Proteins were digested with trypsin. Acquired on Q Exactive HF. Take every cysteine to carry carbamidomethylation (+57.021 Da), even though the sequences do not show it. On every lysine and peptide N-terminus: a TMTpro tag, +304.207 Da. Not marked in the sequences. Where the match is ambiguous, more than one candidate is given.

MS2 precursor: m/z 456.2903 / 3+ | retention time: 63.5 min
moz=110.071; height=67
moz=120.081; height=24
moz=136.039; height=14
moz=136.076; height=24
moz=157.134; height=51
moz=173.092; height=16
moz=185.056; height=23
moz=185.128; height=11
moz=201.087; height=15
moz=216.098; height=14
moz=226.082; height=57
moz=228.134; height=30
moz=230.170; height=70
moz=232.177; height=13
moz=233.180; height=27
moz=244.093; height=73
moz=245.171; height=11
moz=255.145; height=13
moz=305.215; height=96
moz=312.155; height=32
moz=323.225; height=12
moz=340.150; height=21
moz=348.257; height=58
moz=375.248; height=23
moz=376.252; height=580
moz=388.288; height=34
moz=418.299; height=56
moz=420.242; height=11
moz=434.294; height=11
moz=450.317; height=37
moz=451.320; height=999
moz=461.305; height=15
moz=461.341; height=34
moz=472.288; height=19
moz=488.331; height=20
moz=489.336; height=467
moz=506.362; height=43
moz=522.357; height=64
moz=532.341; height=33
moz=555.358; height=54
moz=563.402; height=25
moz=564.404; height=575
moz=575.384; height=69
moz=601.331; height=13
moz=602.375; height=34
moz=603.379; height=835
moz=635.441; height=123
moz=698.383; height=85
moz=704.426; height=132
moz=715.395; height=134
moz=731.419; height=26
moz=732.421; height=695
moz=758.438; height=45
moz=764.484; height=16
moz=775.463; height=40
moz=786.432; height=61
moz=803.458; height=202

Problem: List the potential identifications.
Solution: {"ALNEALK": "99%"}

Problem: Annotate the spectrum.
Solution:
451.320 y1+
603.379 b3+
732.421 b4+
376.252 b1+
564.404 y2+
489.336 b2+
803.458 b5+
715.395 b4-NH3+
704.426 a4+
635.441 y3+
305.215 intact tag
244.093 internal NE
575.384 a3+
786.432 b5-NH3+
348.257 a1+
226.082 internal NE-H2O
157.134 internal AL-CO
775.463 a5+
461.341 a2+
228.134 internal LN
173.092 internal EA-CO
764.484 y4+
201.087 internal EA
216.098 internal NE-CO
185.128 internal AL
434.294 y1-NH3+

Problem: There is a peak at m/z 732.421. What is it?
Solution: The signal at m/z 732.421 is annotated b4+: the first 4 residues (ALNE), charge 1+.

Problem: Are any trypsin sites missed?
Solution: None present.